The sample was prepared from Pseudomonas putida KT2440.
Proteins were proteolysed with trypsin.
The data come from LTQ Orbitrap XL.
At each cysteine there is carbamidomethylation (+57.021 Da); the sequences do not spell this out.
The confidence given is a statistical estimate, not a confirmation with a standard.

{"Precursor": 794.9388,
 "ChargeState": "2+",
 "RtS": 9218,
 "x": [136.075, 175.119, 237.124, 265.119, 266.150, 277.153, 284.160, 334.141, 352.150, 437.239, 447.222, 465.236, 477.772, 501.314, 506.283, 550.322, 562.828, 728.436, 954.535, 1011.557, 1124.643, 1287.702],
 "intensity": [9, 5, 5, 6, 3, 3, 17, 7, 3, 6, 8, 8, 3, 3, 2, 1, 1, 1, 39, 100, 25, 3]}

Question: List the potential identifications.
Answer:
1. LSTYLGPEQVNLVR (99%)

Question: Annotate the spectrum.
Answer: y1 at 175.12, y4 at 501.31, y6 at 728.44, y8 at 954.54, y8^2 at 477.77, y9 at 1011.56, y9^2 at 506.28, y10 at 1124.64, y10^2 at 562.83, y11 at 1287.70, b4 at 465.24, b3-H2O at 284.16, b4-H2O at 447.22, a4 at 437.24, internal-TY-CO at 237.12, internal-TY at 265.12, internal-YL at 277.15, internal-STY-H2O at 334.14, internal-STY at 352.15, Imm-Y at 136.08

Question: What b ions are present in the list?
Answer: b4.

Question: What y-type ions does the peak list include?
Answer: y1, y4, y6, y8, y9, y10 and y11.

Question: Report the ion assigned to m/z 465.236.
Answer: m/z 465.236 is assigned as b4, that is, the first 4 residues (LSTY), charge 1+.